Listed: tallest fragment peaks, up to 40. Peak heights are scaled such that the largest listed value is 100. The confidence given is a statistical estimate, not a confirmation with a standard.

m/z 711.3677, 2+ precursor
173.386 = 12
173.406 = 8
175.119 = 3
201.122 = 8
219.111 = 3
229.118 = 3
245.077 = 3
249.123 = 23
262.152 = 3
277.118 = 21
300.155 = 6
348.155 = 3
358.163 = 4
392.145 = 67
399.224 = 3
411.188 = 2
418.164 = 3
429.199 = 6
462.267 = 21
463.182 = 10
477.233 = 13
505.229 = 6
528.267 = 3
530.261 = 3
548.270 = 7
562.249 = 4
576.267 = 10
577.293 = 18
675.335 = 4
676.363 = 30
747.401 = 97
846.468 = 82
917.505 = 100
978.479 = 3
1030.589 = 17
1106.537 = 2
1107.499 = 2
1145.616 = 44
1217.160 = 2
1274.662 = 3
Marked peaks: 175.119 = y1 | 262.152 = y2 | 462.267 = y4 | 577.293 = y5 | 676.363 = y6 | 747.401 = y7 | 846.468 = y8 | 917.505 = y9 | 1030.589 = y10 | 1145.616 = y11 | 1274.662 = y12 | 277.118 = b2 | 392.145 = b3 | 505.229 = b4 | 576.267 = b5 | 675.335 = b6 | 249.123 = a2 | 477.233 = a4 | 548.270 = a5 | 201.122 = internal-SI | 229.118 = internal-DI | 245.077 = internal-ED | 300.155 = internal-DIA | 358.163 = internal-EDI | 399.224 = internal-DIAV | 429.199 = internal-EDIA
Peptide matches: {"FEDIAVAVDSISR": "high, 99%"}
Formula: C62H100N16O22; Matched intensity: 91%; Bonds covered: 11 of 12

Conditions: Sample source (organism): Ferrimicrobium acidiphilum DSM 19497. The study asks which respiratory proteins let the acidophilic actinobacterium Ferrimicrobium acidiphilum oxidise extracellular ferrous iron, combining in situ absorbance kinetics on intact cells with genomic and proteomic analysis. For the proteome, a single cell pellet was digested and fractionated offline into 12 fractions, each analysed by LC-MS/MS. Conditions of this sample: run type: fraction series; strain: DSM 19497; material: cells; fraction: basic reverse phase fraction 10. The protein sample was treated with trypsin for digestion. Spectra from Orbitrap Fusion, fragmentation method HCD.